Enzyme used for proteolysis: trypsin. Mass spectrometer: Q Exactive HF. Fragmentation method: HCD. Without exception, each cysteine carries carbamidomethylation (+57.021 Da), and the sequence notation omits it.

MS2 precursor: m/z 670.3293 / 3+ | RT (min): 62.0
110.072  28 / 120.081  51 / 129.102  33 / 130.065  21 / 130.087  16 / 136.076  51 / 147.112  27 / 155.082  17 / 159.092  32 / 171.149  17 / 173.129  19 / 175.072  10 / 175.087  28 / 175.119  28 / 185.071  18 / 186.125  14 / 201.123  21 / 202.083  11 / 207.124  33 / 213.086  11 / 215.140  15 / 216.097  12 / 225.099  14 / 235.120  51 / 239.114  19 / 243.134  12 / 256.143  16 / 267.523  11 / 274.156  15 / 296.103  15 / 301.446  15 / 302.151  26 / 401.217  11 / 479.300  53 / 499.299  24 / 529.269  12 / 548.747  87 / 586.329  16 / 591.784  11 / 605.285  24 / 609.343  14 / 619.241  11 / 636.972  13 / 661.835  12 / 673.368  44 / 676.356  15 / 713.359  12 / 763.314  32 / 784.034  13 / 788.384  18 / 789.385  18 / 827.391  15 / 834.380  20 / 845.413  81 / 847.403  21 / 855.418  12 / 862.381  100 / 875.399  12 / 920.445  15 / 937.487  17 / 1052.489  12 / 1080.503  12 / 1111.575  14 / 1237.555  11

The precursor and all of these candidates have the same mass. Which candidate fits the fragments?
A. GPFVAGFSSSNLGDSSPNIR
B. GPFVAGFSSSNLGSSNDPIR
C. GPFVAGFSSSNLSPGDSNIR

Choice A, GPFVAGFSSSNLGDSSPNIR. Matching b and y ions: 11 for A, 8 for B and 7 for C.

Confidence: 99%
Identified fragments: imm(F) 120.081 | b2 155.082 | y1 175.119 | a3 274.156 | b3 302.151 | b4 401.217 | y4 499.299 | b6 529.269 | y5 586.329 | y6 673.368 | b7 676.356 | y7 788.384 | y7 M+1 789.385 | y8-H2O 827.391 | y8 845.413